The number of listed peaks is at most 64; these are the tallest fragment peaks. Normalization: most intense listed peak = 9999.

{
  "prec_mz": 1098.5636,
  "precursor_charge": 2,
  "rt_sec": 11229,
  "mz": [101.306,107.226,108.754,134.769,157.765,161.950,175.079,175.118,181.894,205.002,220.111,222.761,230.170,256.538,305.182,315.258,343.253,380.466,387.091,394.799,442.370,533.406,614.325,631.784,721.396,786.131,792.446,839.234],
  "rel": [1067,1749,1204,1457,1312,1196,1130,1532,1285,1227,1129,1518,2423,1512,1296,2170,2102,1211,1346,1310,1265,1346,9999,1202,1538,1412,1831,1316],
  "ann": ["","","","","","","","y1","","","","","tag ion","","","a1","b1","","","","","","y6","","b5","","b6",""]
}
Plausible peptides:
1. [TMT6plex]-LYGSAAIATDFQDPAAAER [probable]
Modifications: a TMT 6/10/11-plex tag on the N-terminus | Chemical formula: C94[13C]4H151N24[15N]O32 | Organism: Oryctolagus cuniculus | Order not fixed by the main ion series: Y2-A5, I7-D13, P14-E18

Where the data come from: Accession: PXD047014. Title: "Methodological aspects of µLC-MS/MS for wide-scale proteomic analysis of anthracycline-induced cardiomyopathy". The sample comes from Oryctolagus cuniculus. Conditions of this sample: strain: New Zealand White; material: left ventricular myocardium; tmt channels: daunorubicin-treated and saline control, 3 animals each. Enzyme: trypsin. Acquired on Q Exactive with HCD.